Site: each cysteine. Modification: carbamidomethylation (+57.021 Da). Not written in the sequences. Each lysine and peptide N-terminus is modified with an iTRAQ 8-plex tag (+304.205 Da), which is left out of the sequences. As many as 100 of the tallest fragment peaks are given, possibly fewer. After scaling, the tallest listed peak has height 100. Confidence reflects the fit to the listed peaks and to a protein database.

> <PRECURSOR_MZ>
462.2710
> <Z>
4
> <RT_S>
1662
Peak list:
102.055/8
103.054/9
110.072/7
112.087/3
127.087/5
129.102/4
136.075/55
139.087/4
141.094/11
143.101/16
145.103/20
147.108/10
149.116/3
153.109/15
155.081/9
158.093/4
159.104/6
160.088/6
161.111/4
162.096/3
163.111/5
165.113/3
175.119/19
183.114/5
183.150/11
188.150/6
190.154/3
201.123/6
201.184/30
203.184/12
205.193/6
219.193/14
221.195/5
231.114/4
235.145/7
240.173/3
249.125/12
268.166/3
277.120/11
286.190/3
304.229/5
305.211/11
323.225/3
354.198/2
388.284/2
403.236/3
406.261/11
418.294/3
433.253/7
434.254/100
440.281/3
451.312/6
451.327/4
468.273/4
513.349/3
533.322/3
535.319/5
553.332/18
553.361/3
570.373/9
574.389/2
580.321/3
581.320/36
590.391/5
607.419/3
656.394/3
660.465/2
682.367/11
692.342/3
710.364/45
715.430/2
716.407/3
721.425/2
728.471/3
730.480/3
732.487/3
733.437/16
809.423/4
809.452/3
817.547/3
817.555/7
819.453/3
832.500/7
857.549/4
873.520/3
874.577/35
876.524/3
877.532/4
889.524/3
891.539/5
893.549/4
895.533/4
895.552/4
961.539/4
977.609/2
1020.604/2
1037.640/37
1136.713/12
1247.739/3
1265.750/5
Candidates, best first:
1. EFEVYGPIKR	very high
PTMs: only the fixed ones
Error: -3.3 ppm
From protein: U1 small nuclear ribonucleoprotein 70 kDa (Snrnp70, Q62376)
Labelled peaks:
175.119 → y1
607.419 → y2
817.555 → y4
874.577 → y5
1037.640 → y6
1136.713 → y7
1265.750 → y8
434.254 → b1
581.320 → b2
710.364 → b3
158.093 → y1-NH3
590.391 → y2-NH3
857.549 → y5-NH3
1020.604 → y6-NH3
1247.739 → y8-H2O
406.261 → a1
553.332 → a2
682.367 → a3
127.087 → internal GP-CO
155.081 → internal GP
249.125 → internal FE-CO
268.166 → internal GPI
277.120 → internal FE
102.055 → E immonium
112.087 → R-NH3 immonium
136.075 → Y immonium
305.211 → tag ion

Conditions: The biological source of the sample is Mus musculus. enzyme=trypsin. Which instrument? TripleTOF 5600.